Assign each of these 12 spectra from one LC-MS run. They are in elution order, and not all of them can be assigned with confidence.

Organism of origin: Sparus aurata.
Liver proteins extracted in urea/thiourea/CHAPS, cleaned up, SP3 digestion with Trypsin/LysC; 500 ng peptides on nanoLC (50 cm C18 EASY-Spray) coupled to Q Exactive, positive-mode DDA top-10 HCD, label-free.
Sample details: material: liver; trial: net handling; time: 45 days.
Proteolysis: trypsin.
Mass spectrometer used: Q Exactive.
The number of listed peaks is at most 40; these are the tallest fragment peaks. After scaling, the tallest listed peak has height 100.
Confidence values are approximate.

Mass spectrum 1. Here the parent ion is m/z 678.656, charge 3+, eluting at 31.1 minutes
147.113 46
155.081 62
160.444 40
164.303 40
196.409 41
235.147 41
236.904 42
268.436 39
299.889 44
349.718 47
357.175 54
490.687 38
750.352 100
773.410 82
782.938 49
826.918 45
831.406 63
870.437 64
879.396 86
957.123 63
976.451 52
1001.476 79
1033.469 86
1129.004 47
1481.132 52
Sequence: IRQETNQMGPEGGTLC(cam)SR [90%]
Mods: carbamidomethylation on C16
Bonds covered: 5 of 17
Fragment annotation:
750.352: y7
879.396: y8
1033.469: y10
1001.476: b8
870.437: b7
976.451: y9

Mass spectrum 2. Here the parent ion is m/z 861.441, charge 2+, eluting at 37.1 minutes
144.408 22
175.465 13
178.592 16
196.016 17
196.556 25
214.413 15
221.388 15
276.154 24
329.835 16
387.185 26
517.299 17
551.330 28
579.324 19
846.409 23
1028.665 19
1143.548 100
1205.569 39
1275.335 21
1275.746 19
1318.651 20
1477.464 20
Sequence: LIQSHPEAVDDIQEK [90%]
Mods: none
Bonds covered: 5 of 14
Fragment annotation:
1143.548: y10
1205.569: b11
551.330: a5
387.185: y3-NH3
276.154: y2
846.409: y7
1318.651: b12
579.324: b5
517.299: y4

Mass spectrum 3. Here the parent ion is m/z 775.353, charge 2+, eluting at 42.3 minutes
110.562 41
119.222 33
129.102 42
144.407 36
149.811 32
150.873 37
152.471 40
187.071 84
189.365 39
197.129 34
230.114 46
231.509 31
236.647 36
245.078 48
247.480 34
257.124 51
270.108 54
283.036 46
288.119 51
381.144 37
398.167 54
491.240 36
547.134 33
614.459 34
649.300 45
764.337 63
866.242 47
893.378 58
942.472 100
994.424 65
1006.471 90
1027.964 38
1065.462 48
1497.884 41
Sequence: DATQQPLM(ox)C(cam)VQDK [90%]
Mods: oxidation on M8 and carbamidomethylation on C9
Bonds covered: 4 of 12
Fragment annotation:
942.472: y8-CH4SO
1006.471: y8
187.071: b2
398.167: b4-H2O
270.108: b3-H2O
288.119: b3
649.300: y5
129.102: y1-H2O
Likely interfering peptide: ELEDATESADAMNR, charge 2, m/z 776.33; its peaks: y4 491.240, y7 764.337, y8 893.378, y9 994.424, y10 1065.462

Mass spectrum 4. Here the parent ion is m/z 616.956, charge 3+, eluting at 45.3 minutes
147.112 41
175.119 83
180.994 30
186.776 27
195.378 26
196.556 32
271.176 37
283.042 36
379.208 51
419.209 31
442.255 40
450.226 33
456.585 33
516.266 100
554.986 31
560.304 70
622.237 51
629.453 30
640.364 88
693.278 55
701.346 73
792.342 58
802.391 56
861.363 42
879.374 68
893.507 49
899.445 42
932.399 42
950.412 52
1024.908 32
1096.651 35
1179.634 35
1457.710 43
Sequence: (pyro)-QVGC(cam)GHAVSAPTNAHFGR [99%]
Mods: cyclisation to pyroglutamate on the N-terminus and carbamidomethylation on C4
Bonds covered: 10 of 17
Fragment annotation:
516.266: y4
175.119: y1
701.346: y6
879.374: b9
792.342: b8
802.391: y7
693.278: b7
950.412: b10
622.237: b6
379.208: y3
932.399: b10-H2O
899.445: y8
861.363: b9-H2O
450.226: y8++

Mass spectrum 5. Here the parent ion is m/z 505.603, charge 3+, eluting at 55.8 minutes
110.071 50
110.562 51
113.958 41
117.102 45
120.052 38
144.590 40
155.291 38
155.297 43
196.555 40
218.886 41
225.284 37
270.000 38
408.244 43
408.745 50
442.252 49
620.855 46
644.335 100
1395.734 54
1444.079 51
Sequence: VQDEIDRVIGQSR [60%]
Fragment annotation:
644.335: y11++
408.244: y7++

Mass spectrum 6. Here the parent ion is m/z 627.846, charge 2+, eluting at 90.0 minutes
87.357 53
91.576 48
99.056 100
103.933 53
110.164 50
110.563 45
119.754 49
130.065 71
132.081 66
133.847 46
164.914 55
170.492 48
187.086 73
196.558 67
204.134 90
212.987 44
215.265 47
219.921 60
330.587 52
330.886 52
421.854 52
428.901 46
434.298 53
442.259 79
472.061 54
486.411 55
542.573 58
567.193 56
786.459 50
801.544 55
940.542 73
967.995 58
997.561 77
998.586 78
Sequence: AWGPGLEAGIVGK [90%]
Mods: none
Bonds covered: 4 of 12
Fragment annotation:
204.134: y2
997.561: y11
940.542: y10
786.459: y8

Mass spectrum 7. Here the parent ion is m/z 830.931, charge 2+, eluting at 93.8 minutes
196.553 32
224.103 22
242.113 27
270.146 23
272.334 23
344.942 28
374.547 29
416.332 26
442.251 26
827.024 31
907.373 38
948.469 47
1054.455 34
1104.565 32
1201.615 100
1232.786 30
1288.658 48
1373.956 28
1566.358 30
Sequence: ATSISPGVVETEFAPR [90%]
Mods: none
Bonds covered: 4 of 15
Fragment annotation:
1201.615: y11
1288.658: y12
948.469: y8
1104.565: y10
242.113: b3-H2O

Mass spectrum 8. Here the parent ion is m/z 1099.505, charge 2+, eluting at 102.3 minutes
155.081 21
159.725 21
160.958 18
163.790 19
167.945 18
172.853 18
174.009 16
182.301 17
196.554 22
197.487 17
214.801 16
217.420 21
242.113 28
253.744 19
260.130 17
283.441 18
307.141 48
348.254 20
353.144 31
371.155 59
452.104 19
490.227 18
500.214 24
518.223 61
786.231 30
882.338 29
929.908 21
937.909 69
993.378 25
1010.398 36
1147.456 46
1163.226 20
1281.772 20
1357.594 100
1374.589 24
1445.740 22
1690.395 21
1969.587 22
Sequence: (pyro)-QLVPGSEFPLHQENSNMC(cam)K [90%]
Mods: cyclisation to pyroglutamate on the N-terminus and carbamidomethylation on C18
Bonds covered: 6 of 18
Fragment annotation:
1357.594: y11
937.909: y16++
518.223: PGSEF internal
371.155: PGSE internal
307.141: y2
1147.456: y9
1010.398: y8
882.338: y7
242.113: PGS internal
993.378: y8-NH3

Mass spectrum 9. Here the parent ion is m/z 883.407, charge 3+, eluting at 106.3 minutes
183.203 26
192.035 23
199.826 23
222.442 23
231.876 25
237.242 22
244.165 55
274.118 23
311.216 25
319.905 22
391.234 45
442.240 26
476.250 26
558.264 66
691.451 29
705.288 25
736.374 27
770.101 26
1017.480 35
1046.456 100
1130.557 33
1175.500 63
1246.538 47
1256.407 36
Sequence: ATFHTPFSQLGQSAEGC(cam)SSYTFPK [90%]
Mods: carbamidomethylation on C17
Bonds covered: 8 of 23
Fragment annotation:
1046.456: y9
558.264: b5
1175.500: y10
244.165: y2
1246.538: y11
391.234: y3
1017.480: b9
1130.557: b10
476.250: FSQL internal

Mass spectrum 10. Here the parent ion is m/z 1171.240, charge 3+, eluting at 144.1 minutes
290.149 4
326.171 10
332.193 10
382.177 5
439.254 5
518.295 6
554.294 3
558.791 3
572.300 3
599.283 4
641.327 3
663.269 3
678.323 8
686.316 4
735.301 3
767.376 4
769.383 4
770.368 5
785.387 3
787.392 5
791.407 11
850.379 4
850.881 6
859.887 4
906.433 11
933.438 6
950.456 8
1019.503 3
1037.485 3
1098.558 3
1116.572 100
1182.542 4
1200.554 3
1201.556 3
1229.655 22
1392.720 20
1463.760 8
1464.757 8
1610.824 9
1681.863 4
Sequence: VVGNTTSGAYSYSSQQSLAFAYLPLDLC(cam)SVGQK [99%]
Mods: carbamidomethylation on C28
Bonds covered: 16 of 32
Fragment annotation:
1116.572: y10
1229.655: y11
1392.720: y12
791.407: y7
906.433: y8
332.193: y3
326.171: PLD internal
1610.824: y14
1464.757: y13 13C
678.323: y6
950.456: b10
1463.760: y13
518.295: y5
933.438: b10-NH3
787.392: b9
770.368: b9-NH3
382.177: FAY internal
439.254: LPLD internal
599.283: PLDLC(cam) internal
769.383: b9-H2O
1681.863: y15
290.149: AFA internal
1182.542: b12-H2O
686.316: PLDLC(cam)S internal
1201.556: b12 13C
1098.558: y10-H2O
554.294: b6-H2O
1037.485: b11
558.791: y10++
1200.554: b12
641.327: b7-H2O
572.300: b6

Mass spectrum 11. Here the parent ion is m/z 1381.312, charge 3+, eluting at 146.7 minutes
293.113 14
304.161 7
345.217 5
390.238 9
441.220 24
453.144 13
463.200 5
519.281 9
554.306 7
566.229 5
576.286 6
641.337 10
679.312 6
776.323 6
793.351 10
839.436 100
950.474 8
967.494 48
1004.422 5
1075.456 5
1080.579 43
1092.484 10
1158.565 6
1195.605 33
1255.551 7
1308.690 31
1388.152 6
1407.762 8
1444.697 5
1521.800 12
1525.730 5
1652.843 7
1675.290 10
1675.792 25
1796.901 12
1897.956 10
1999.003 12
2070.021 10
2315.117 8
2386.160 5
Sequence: LLYEC(cam)NPMAYIMEQAGGMATTGSMNVLDIQPTSIHER [99%]
Mods: carbamidomethylation on C5
Bonds covered: 24 of 36
Fragment annotation:
839.436: y7
967.494: y8
1080.579: y9
1195.605: y10
1308.690: y11
1675.792: y31++ 13C
441.220: y3
293.113: YE internal
453.144: YEC(cam) internal
1796.901: y16
1521.800: y13
1999.003: y18
1092.484: b9
1675.290: y31++
2070.021: y19
793.351: b6
641.337: y5
1897.956: y17
390.238: b3
519.281: b4
950.474: y8-NH3
2315.117: y22
1407.762: y12
1652.843: y14
554.306: y4
1255.551: b10
304.161: y2
679.312: b5
776.323: b6-NH3
576.286: PMAYI internal
1004.422: b8-NH3
463.200: PMAY internal
1525.730: y28++
566.229: LYEC(cam) internal
2386.160: y23
1075.456: b9-NH3

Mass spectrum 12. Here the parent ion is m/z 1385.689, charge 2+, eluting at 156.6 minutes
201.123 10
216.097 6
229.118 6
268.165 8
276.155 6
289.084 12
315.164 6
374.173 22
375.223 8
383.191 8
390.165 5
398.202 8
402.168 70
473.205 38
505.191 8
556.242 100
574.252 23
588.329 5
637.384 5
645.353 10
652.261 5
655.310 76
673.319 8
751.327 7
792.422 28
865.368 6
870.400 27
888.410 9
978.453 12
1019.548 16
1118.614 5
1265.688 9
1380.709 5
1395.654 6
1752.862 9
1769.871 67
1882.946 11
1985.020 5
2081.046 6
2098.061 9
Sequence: (ac)-MDIATVNTLPYEDFVNIFGNVVEK [99%]
Mods: acetylation on the N-terminus
Bonds covered: 16 of 23
Fragment annotation:
556.242: b5-H2O
655.310: b6-H2O
402.168: b3
1769.871: y15
473.205: b4
792.422: y7
870.400: b8-H2O
574.252: b5
374.173: a3
1019.548: y9
289.084: b2
1882.946: y16
645.353: y6
201.123: TV internal
2098.061: y18
1265.688: y11
888.410: b8
1752.862: y15-NH3
375.223: y3
505.191: PYED internal
673.319: b6
751.327: PYEDFV internal
229.118: DI internal
216.097: NT internal
315.164: TVN internal
276.155: y2
1118.614: y10
588.329: y5
1380.709: y12
390.165: PYE internal
652.261: PYEDF internal